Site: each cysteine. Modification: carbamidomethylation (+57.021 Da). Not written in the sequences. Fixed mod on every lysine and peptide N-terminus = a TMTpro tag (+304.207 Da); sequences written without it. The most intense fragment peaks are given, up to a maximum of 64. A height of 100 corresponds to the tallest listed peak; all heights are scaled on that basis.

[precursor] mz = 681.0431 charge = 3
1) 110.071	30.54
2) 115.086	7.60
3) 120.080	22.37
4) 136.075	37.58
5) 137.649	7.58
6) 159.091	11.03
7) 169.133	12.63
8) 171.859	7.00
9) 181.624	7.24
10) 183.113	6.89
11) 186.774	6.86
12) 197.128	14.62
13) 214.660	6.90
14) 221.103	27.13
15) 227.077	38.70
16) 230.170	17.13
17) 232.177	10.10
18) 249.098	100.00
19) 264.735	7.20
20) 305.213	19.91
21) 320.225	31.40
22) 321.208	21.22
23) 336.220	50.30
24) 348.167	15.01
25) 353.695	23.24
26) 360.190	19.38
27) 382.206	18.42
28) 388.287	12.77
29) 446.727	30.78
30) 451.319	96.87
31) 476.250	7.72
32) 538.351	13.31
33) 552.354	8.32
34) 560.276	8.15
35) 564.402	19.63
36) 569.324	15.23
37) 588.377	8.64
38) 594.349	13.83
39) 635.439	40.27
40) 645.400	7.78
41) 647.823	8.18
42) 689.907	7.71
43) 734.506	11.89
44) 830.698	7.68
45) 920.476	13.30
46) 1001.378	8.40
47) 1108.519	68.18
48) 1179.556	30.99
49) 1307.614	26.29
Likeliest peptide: TYHGETDAQVAIK (confidence 99%)
Precursor error: -3.0 ppm
Cleavages seen: 10 of 12
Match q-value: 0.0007
Assigned peaks:
1) 110.071	30.54 (imm H)
2) 115.086	7.60 (n/a)
3) 120.080	22.37 (n/a)
4) 136.075	37.58 (imm Y)
5) 137.649	7.58 (n/a)
6) 159.091	11.03 (n/a)
7) 169.133	12.63 (n/a)
8) 171.859	7.00 (n/a)
9) 181.624	7.24 (n/a)
10) 183.113	6.89 (n/a)
11) 186.774	6.86 (n/a)
12) 197.128	14.62 (n/a)
13) 214.660	6.90 (n/a)
14) 221.103	27.13 (n/a)
15) 227.077	38.70 (n/a)
16) 230.170	17.13 (n/a)
17) 232.177	10.10 (n/a)
18) 249.098	100.00 (n/a)
19) 264.735	7.20 (n/a)
20) 305.213	19.91 (intact tag)
21) 320.225	31.40 (n/a)
22) 321.208	21.22 (n/a)
23) 336.220	50.30 (n/a)
24) 348.167	15.01 (n/a)
25) 353.695	23.24 (b3++)
26) 360.190	19.38 (n/a)
27) 382.206	18.42 (b4++)
28) 388.287	12.77 (n/a)
29) 446.727	30.78 (b5++)
30) 451.319	96.87 (y1)
31) 476.250	7.72 (n/a)
32) 538.351	13.31 (n/a)
33) 552.354	8.32 (n/a)
34) 560.276	8.15 (n/a)
35) 564.402	19.63 (y2)
36) 569.324	15.23 (b2)
37) 588.377	8.64 (n/a)
38) 594.349	13.83 (n/a)
39) 635.439	40.27 (y3)
40) 645.400	7.78 (n/a)
41) 647.823	8.18 (n/a)
42) 689.907	7.71 (n/a)
43) 734.506	11.89 (y4)
44) 830.698	7.68 (n/a)
45) 920.476	13.30 (n/a)
46) 1001.378	8.40 (n/a)
47) 1108.519	68.18 (b7)
48) 1179.556	30.99 (b8)
49) 1307.614	26.29 (b9)

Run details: Enzyme used for proteolysis: trypsin. The mass spectrometer was Orbitrap Exploris 480. Multiply charged fragments may be listed at their singly charged m/z, since the data were charge-deconvoluted.